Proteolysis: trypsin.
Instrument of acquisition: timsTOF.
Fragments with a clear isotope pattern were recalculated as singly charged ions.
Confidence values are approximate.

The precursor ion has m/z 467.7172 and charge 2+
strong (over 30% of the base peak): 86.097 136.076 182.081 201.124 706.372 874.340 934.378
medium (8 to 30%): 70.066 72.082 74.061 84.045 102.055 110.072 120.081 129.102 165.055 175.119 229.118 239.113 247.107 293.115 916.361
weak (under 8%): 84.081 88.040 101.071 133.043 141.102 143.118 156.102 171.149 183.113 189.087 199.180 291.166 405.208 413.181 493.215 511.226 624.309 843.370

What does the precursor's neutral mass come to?
933.420 Da, the result of (m/z minus 1.00728) times 2.

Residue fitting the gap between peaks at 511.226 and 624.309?
A residue mass of 113.084, that of leucine or isoleucine (L/I), matches the observed gap of 113.083.

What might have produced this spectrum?
THNSALEY (prob. 98%)

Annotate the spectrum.
L/I immonium	86.097
Y immonium	136.076
y1	182.081
E immonium	102.055
E-H2O immonium	84.045
y2-H2O	293.115
H immonium	110.072
b2	239.113
a1	74.061
b5-H2O^2+	247.107
b5	511.226
b5-H2O	493.215
b6	624.309